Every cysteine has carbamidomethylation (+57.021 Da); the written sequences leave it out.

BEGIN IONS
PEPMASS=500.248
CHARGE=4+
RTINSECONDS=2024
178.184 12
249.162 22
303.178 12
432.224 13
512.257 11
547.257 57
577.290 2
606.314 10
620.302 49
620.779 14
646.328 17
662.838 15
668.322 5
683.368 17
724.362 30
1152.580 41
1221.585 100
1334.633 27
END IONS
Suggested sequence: FRLEHPGGEESLVDEAGR
Chance of being right: 0.90
Alternative assignments: none close
Modified residues: none
Matched intensity: 68%
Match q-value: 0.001
Neutral mass: 1996.963 Da
Peak labels: 303.178 is y3, 432.224 is y4, 512.257 is b9(2+), 547.257 is y5, 620.302 is b11(2+), 646.328 is y6, 668.322 is b12-17(2+), 683.368 is b5, 1221.585 is b11-18, 1334.633 is b12-18

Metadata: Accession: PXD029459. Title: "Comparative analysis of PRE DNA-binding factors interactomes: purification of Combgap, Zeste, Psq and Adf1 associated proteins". Sample from Drosophila melanogaster. Sample conditions: strain: S2 cells; material: nuclear extract; extract: immunoprecipitation eluate. The proteins underwent trypsin digestion. Data were collected on Orbitrap Fusion Lumos.